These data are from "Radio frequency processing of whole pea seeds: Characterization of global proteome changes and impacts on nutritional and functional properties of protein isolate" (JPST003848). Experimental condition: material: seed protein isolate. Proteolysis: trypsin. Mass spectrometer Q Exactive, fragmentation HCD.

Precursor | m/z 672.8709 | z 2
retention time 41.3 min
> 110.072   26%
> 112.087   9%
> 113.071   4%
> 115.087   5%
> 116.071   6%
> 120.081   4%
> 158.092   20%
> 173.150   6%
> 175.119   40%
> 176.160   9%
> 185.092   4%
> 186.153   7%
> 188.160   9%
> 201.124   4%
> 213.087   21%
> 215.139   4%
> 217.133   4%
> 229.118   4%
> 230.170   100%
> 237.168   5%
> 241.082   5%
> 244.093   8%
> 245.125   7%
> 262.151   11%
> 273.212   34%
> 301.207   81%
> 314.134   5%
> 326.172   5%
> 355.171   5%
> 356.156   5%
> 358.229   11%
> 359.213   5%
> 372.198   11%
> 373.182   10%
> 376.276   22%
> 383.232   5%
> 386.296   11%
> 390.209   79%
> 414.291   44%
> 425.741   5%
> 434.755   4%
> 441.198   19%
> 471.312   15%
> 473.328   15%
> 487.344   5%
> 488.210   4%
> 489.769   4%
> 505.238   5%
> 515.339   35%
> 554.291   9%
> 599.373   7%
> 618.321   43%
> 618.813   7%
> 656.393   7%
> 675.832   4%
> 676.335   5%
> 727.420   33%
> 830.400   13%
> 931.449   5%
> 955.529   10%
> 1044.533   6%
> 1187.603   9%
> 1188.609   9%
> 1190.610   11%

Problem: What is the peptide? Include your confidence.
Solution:
#1 (+229.16)-AITPDLDQSR	99%

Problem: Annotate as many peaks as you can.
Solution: 230.17 cleaved tag, 301.21 b1, 390.21 y3, 414.29 b2, 618.32 y5, 175.12 y1, 515.34 b3, 273.21 a1, 727.42 b5, 213.09 int(PD), 158.09 y1-NH3, 441.20 int(PDLD), 830.40 y7, 372.20 y3-H2O, 386.30 a2, 262.15 y2, 955.53 b7, 373.18 y3-NH3, 112.09 imm. R-NH3, 244.09 int(DQ), 245.13 y2-NH3, 1044.53 y9, 931.45 y8, 326.17 int(PDL), 505.24 y4, 314.13 int(TPD), 487.34 a3, 201.12 int(DL-CO), 488.21 y4-NH3, 215.14 int(IT), 229.12 int(DL), 185.09 int(PD-CO)

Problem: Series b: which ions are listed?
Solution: b1, b2, b3, b5 and b7.